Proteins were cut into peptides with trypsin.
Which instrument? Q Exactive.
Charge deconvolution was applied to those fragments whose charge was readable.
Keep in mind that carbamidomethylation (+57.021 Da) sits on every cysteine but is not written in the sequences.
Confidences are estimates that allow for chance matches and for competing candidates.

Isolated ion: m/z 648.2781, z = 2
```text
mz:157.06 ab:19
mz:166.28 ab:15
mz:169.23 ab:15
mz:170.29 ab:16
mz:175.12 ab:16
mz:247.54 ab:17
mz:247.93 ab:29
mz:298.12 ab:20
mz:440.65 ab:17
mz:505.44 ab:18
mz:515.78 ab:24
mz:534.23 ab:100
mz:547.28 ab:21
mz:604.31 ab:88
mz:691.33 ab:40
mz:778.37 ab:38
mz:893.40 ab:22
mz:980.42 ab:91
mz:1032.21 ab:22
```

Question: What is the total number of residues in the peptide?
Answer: The peptide is 12 residues long.

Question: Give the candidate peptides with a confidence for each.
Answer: EWSDSSGPSTSR (confidence 0.99)

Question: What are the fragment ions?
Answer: y1 +R 175.12; y5 547.28; y6 +G 604.31; y7 +S 691.33; y8 +S 778.37; y9 +D 893.40; y10 +S 980.42; b2-H2O 298.12